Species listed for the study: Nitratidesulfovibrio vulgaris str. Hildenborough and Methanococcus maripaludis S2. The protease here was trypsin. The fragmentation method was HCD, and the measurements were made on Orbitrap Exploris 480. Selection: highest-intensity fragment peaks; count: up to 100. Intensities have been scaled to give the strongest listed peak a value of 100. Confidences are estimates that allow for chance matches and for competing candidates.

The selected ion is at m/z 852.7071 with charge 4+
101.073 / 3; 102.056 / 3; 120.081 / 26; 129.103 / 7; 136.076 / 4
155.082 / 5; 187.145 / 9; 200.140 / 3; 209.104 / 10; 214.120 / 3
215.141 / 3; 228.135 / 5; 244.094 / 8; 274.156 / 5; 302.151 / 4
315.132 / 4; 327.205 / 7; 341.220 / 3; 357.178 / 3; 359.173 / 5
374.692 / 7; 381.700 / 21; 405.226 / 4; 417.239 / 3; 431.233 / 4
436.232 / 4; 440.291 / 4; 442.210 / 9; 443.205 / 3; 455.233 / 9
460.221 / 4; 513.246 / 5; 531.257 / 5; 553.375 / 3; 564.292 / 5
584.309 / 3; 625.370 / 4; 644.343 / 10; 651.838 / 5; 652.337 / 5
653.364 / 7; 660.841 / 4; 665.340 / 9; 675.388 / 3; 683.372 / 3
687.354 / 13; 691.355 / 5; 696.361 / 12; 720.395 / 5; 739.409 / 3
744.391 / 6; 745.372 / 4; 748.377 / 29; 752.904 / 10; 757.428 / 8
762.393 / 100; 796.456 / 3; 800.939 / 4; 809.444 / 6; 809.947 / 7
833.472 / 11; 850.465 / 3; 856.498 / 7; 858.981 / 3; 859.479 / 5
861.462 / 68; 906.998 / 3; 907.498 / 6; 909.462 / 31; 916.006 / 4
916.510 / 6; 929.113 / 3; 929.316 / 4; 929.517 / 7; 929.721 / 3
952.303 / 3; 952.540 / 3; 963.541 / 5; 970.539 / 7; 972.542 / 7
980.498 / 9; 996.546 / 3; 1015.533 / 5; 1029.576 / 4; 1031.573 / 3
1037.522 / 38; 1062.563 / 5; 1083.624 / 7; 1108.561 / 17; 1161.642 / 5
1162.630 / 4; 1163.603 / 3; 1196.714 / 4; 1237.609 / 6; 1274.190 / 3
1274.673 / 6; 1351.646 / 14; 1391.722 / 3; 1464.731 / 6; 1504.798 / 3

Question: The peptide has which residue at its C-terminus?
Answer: Arginine (R)

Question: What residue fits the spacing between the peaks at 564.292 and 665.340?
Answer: Difference 101.048, in line with threonine (T) (residue mass 101.048).

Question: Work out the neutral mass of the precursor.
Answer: 3406.799 Da; that is (m/z − 1.00728) times 4.

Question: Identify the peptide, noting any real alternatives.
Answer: AHPVTGQGLPGFGTAILVNIINEAGAFPTQNFR
Confidence: 0.99
Alternatives: none

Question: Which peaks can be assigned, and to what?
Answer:
101.073 immonium Q
102.056 immonium E
120.081 immonium F
155.082 int(PG)
200.140 int(NI-CO)
209.104 b2
214.120 int(VN)
228.135 int(NI)
244.094 int(NE)
302.151 int(PGF)
315.132 int(NEA)
327.205 int(LVN)
341.220 int(NII)
357.178 int(INE)
359.173 int(PGFG)
374.692 b8++
381.700 y6++
405.226 b4
431.233 b9++
436.232 y3
440.291 int(ILVN)
455.233 y7++
460.221 int(PGFGT)
531.257 int(PGFGTA)
564.292 y4
651.838 b14-H2O++
652.337 b14-H2O++ 13C
660.841 b14++
665.340 y5
687.354 b15-H2O++
691.355 b7
696.361 b15++
745.372 y6-NH3
748.377 b8
752.904 b16++
762.393 y6
800.939 b17-NH3++
809.444 b17++
809.947 b17++ 13C
833.472 a9
850.465 b18-NH3++
858.981 b18++
859.479 b18++ 13C
861.462 b9
906.998 b19-H2O++
907.498 b19-H2O++ 13C
909.462 y7
916.006 b19++
916.510 b19++ 13C
963.541 b20-H2O++
972.542 b20++
980.498 y8
1015.533 b11
1037.522 y9
1108.561 y10
1237.609 y11
1351.646 y12
1391.722 b15
1464.731 y13
1504.798 b16

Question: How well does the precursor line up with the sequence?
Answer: Since the calculated m/z is 852.7019, the error works out to +6.1 ppm.

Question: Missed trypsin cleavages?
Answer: No missed cleavages.

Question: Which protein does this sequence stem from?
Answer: Aldehyde:ferredoxin oxidoreductase, tungsten-containing (aor, Q72CV4, Nitratidesulfovibrio vulgaris), residues 232 to 264.